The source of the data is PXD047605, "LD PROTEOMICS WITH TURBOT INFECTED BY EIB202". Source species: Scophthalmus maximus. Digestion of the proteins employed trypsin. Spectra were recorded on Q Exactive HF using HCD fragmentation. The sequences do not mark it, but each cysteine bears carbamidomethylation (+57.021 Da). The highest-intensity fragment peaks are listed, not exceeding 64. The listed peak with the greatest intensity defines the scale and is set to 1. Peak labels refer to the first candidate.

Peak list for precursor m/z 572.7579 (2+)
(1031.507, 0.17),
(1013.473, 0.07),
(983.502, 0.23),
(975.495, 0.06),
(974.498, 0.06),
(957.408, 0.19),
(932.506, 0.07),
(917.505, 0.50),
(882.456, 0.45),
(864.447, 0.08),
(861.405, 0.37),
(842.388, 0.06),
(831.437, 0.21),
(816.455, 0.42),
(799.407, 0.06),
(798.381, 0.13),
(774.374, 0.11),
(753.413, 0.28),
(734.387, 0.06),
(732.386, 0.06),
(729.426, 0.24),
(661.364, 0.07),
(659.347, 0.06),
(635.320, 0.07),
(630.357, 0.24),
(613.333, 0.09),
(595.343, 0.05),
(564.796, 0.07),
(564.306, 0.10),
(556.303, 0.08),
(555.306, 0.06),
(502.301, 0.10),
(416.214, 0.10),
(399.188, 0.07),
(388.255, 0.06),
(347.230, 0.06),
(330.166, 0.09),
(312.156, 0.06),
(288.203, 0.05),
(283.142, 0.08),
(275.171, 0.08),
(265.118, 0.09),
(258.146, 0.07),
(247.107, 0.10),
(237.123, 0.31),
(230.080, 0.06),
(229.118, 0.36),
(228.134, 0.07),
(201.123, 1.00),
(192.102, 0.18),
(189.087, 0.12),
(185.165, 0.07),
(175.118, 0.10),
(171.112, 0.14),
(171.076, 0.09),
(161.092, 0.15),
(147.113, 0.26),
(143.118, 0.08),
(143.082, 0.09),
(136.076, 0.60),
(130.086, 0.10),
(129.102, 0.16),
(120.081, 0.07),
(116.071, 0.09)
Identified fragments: 175.118 = y1, 288.203 = y2, 635.320 = y5, 798.381 = y6, 1013.473 = y8, 136.076 = imm. Y
Best hit: MSQYMESLR
Confidence: strong
Mods: none; Chemical formula: C47H77N13O16S2; Theoretical neutral mass: 1143.5053 Da; Cleavages seen: 5 of 8; Order not shown by the fragments: S2-Q3, M5-S7
Another precursor seems to contribute: DLTSVQNLQK, 2+, precursor 573.31. Ions: 147.113 = y1, 229.118 = b2, 275.171 = y2, 330.166 = b3, 388.255 = y3, 502.301 = y4, 630.357 = y5, 729.426 = y6, 816.455 = y7, 917.505 = y8